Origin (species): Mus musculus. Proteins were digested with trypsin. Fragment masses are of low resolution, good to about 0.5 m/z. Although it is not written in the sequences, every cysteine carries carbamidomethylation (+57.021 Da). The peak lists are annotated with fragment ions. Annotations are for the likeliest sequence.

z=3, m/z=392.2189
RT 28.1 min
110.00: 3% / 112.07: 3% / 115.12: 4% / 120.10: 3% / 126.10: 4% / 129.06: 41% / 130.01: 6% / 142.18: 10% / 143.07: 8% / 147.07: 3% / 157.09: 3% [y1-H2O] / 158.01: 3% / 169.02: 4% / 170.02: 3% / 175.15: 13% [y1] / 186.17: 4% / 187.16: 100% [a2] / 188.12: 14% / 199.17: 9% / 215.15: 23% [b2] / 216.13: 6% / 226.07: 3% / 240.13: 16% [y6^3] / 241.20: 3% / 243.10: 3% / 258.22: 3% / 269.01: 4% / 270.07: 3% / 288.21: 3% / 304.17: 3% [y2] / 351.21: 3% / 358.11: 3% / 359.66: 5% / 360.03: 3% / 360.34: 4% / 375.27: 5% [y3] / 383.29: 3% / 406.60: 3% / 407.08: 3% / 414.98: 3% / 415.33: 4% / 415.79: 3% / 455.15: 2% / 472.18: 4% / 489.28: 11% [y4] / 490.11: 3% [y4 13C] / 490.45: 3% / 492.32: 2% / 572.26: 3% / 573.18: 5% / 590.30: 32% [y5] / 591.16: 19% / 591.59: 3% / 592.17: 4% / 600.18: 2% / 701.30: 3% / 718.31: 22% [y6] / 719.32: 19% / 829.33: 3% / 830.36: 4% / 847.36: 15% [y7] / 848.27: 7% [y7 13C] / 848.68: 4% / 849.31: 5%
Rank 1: TLIEKTNAER
Match confidence: 0.99
Mods: none | Elemental formula: C49H87N15O18 | Theoretical neutral mass: 1173.6354 Da | Intensity explained: 48% | Bonds covered: 8 of 9 | Protein: Clusterin (Clu, Q06890) | Species: Mus musculus | Precursor neutral mass: 1173.635 Da | Order not fixed by the main ion series: T1-L2